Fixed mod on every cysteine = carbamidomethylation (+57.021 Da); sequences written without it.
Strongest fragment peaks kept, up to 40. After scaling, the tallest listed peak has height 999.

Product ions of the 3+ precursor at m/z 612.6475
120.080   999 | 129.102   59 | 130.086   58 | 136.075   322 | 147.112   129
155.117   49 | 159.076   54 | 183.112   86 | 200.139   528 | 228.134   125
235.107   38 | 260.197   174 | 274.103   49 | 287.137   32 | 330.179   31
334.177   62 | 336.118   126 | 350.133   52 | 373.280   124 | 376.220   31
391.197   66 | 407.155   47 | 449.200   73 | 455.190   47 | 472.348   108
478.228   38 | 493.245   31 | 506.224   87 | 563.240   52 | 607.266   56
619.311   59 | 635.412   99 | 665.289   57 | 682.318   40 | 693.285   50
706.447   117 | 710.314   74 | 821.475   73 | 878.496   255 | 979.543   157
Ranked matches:
#1 NLYGDFFTGDAYVILK [confident, 99%]
Formula: C88H126N18O25
Precursor error: +3.5 ppm
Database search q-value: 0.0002
Cleavage: one end was not made by the enzyme
Fragment annotation:
immonium F	120.080
a2	200.139
immonium Y	136.075
y8	878.496
y2	260.197
y9	979.543
y1	147.112
YGD internal	336.118
b2	228.134
y3	373.280
y6	706.447
y4	472.348
y5	635.412
b6	710.314
LYGD internal	449.200
y7	821.475
b3	391.197
LYG internal	334.177
y1-H2O	129.102
y1-NH3	130.086
TG internal	159.076
b5	563.240
DAY internal	350.133
b6-NH3	693.285
TGD internal	274.103
GDAY internal	407.155
a6	682.318
AY internal	235.107
YVI internal	376.220

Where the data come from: Sampled organism(s): Homo sapiens. Conditions of this sample: material: L-PRF conditioned medium; extract: conditioned medium, 3 kDa ultrafiltration. For digestion, trypsin was used. Fragmentation was carried out by HCD, with LTQ Orbitrap Elite as the instrument.